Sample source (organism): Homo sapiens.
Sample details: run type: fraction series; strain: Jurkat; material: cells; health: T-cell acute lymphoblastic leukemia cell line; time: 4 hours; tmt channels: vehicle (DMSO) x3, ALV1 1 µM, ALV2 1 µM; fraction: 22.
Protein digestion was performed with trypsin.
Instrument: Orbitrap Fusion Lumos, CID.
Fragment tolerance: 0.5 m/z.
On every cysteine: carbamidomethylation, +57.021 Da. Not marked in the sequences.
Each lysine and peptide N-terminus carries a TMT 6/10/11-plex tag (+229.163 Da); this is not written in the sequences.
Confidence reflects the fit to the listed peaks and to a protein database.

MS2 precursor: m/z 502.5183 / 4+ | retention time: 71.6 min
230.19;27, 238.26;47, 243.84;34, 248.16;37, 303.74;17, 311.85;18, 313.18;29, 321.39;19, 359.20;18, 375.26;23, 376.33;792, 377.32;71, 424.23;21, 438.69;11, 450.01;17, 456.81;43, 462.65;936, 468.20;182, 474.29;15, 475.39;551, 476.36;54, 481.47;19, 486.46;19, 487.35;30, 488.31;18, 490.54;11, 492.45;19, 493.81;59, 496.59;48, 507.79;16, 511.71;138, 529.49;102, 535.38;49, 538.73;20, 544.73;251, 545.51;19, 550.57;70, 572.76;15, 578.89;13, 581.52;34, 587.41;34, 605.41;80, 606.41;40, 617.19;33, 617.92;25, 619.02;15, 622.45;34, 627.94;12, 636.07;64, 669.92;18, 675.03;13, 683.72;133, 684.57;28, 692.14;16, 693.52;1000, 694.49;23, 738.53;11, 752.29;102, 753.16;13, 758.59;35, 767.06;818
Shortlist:
  EEHMRPFNDFVK, probability 99%
Modified residues: only the fixed ones | Chemical formula: C85[13C]8H141N21[15N]2O24S | Theoretical neutral mass: 2006.0450 Da | Intensity explained: 70% | Bond coverage: 3 of 11 | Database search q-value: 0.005 | From protein: Neurofibromin (NF1, P21359) | Residues: 1458-1469 | Taxon: Homo sapiens
Peak annotations: {"y1": 376.33, "y2": 475.39, "y3": 622.45, "b9++": 693.52, "b9+++": 462.65, "b10++": 767.06, "b10+++": 511.71, "y3-NH3": 605.41, "y1 isotope": 377.32, "y2 isotope": 476.36, "y3-NH3 isotope": 606.41}